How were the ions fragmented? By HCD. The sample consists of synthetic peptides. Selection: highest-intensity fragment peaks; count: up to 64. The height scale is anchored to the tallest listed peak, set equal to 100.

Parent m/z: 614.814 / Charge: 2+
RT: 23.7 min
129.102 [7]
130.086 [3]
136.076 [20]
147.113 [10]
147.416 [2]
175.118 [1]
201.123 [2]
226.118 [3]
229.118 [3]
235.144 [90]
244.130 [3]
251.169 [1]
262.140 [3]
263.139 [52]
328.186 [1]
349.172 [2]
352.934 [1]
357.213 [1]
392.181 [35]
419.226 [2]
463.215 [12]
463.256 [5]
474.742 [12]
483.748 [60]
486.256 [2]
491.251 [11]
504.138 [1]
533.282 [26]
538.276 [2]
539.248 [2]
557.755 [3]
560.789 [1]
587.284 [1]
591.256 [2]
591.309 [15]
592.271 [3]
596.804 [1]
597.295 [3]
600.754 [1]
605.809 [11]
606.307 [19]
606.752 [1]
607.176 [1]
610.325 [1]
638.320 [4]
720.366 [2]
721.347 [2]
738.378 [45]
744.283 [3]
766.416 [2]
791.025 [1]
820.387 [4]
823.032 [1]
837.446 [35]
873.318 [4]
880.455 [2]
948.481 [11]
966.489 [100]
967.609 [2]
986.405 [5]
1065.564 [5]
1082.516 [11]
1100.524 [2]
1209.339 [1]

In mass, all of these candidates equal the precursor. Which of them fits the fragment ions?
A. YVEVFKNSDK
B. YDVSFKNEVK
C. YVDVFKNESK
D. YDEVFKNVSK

Candidate A. Per candidate, the matched b and y ions number 19 for A, 4 for B, 7 for C and 4 for D.

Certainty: 99%
Annotated peaks: y1-H2O = 129.102, y1-NH3 = 130.086, immonium Y = 136.076, y1 = 147.113, VE-CO internal = 201.123, VE internal = 229.118, a2 = 235.144, y2-H2O = 244.130, y2 = 262.140, b2 = 263.139, VEV internal = 328.186, y3 = 349.172, b3 = 392.181, y7++ = 419.226, y4 = 463.215, a4 = 463.256, y8-H2O++ = 474.742, y8++ = 483.748, b4 = 491.251, y9++ = 533.282, y5 = 591.309, parent-H2O++ = 605.809, parent-NH3++ = 606.307, a5 = 610.325, b5 = 638.320, y6-H2O = 720.366, y6-NH3 = 721.347, y6 = 738.378, b6 = 766.416, y7 = 837.446, b7 = 880.455, y8-H2O = 948.481, y8 = 966.489, y9 = 1065.564, b9 = 1082.516